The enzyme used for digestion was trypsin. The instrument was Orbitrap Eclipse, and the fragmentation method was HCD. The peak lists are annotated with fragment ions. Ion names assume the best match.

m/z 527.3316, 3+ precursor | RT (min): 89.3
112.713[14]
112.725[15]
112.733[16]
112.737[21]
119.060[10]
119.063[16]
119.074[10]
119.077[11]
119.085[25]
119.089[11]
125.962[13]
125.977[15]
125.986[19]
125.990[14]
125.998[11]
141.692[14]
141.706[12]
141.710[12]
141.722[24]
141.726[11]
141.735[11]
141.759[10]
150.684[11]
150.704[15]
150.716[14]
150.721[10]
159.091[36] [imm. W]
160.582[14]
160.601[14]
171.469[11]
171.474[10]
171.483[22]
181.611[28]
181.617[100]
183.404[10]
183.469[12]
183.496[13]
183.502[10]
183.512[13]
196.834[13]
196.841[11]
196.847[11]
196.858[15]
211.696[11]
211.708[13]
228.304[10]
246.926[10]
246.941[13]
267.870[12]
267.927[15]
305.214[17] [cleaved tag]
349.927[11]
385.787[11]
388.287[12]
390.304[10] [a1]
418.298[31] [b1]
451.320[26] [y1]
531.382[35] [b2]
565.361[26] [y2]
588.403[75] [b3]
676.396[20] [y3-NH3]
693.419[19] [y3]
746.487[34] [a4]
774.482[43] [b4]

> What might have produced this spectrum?
  (tmtpro)-LLGWIQNK(tmtpro) [99%]

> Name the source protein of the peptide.
Filamin-A (FLNA, P21333), residues 172 to 179 (not unique: other genes encoding it, 2).